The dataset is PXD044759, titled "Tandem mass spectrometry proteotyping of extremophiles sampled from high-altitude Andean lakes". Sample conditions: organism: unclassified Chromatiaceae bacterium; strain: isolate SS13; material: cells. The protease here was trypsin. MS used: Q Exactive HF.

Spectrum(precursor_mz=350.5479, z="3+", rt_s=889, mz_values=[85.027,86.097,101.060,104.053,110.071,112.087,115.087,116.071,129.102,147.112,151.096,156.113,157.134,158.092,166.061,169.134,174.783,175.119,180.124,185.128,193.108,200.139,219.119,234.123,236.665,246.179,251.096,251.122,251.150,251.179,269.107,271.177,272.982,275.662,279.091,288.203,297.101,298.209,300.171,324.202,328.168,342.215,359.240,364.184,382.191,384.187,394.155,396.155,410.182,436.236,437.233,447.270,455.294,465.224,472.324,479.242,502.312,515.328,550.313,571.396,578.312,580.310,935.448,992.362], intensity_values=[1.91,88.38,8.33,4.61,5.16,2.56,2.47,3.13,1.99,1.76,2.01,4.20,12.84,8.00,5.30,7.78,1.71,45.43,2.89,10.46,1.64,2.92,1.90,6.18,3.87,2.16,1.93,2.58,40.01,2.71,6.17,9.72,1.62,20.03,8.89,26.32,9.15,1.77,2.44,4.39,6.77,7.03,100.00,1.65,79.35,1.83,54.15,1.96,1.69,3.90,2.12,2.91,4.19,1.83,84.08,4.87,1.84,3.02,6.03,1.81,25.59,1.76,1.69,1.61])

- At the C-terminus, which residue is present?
  Arginine (R)

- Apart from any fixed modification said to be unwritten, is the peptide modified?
  No, none to report.

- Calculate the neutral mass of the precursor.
  It comes to 1048.622 Da, via (m/z − 1.00728) × 3.

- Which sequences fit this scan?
  LHMPVLALR, 99%

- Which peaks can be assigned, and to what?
  86.097: Imm-L/I, 104.053: Imm-M, 110.071: Imm-H, 112.087: Imm-R-NH3, 157.134: internal-LA-CO, 158.092: y1-NH3, 175.119: y1, 180.124: y3++, 185.128: internal-LA, 236.665: y4++, 251.150: b2, 269.107: internal-HM, 271.177: y2-NH3, 288.203: y2, 328.168: internal-MPV, 342.215: y3-NH3, 359.240: y3, 364.184: b3-H2O, 382.191: b3, 455.294: y4-NH3, 472.324: y4, 479.242: b4, 550.313: a5, 571.396: y5, 578.312: b5

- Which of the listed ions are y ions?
  y1, y2, y3, y4 and y5.

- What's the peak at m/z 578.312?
  Assignment for m/z 578.312: b5, i.e. the first 5 residues (LHMPV), charge 1+.

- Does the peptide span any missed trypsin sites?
  The peptide contains none.

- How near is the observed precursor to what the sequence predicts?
  Using the theoretical m/z of 350.5478, one obtains an error of +0.3 ppm.